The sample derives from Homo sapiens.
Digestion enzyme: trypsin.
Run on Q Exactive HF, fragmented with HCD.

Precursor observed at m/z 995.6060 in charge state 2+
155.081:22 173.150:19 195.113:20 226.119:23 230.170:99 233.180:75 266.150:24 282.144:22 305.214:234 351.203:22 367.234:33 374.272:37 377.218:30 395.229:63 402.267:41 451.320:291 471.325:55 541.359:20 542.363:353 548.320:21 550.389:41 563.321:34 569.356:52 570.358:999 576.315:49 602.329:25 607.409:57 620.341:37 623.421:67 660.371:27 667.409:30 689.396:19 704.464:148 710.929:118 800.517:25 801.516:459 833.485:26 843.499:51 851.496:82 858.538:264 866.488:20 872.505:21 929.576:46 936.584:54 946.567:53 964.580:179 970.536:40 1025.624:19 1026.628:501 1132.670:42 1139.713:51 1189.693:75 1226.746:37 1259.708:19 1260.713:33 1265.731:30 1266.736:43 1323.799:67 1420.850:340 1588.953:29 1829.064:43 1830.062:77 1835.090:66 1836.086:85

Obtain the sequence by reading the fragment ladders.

The neutral mass calculated from the precursor m/z 995.6060 and charge 2+ is 1989.197 Da.

The y series is read from the C-terminus and starts from water plus a proton (19.018):
y1 451.320: +432.302 = K(+304.21)
y2 550.389: +99.069 = V
y3 607.409: +57.020 = G
y4 704.464: +97.055 = P
y5 801.516: +97.052 = P
y6 858.538: +57.022 = G
y7 929.576: +71.038 = A
y8 1026.628: +97.052 = P
y9 1139.713: +113.085 = L/I
y10 1226.746: +87.033 = S
y11 1323.799: +97.053 = P
y12 1420.850: +97.051 = P
y14 1588.953: +168.103 = a gap that could be A + P
Interval from the last y ion to the full peptide (MH+): 401.25 = P with the terminal +304.21

b-ion series, N-terminus onward, starting at 1.007 (a proton):
b1 402.267: +401.260 = P with the terminal +304.21
b3 570.358: +168.091 = a gap that could be A + P
b4 667.409: +97.051 = P
b6 851.496: +184.087 = a gap that could be P + S
b7 964.580: +113.084 = L/I
b9 1132.670: +168.090 = a gap that could be A + P
b10 1189.693: +57.023 = G

Putting the steps together: (tmtpro)-P<gap 168.091>PPSLPAGPPGVK(tmtpro). This is not a full sequence. Read L as L or I.

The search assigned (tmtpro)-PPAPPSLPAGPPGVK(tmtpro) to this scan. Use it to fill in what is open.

- PA: calculated 168.090, observed 168.091
Peptide mass: 1989.191 Da (calculated).

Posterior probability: 99%
Explained peaks: 155.081 -> internal GP | 195.113 -> internal PP | 226.119 -> internal PAG | 266.150 -> internal PAP | 282.144 -> internal PPS | 305.214 -> intact tag | 351.203 -> internal PPGV | 374.272 -> a1 | 395.229 -> internal PPSL | 402.267 -> b1 | 451.320 -> y1 | 471.325 -> a2 | 542.363 -> a3 | 550.389 -> y2 | 563.321 -> internal PAPPSL | 570.358 -> b3 | 607.409 -> y3 | 667.409 -> b4 | 704.464 -> y4 | 710.929 -> y12^2+ | 801.516 -> y5 | 833.485 -> b6-H2O | 851.496 -> b6 | 858.538 -> y6 | 929.576 -> y7 | 936.584 -> a7 | 946.567 -> b7-H2O | 964.580 -> b7 | 1026.628 -> y8 | 1132.670 -> b9 | 1139.713 -> y9 | 1189.693 -> b10 | 1226.746 -> y10 | 1323.799 -> y11 | 1420.850 -> y12 | 1588.953 -> y14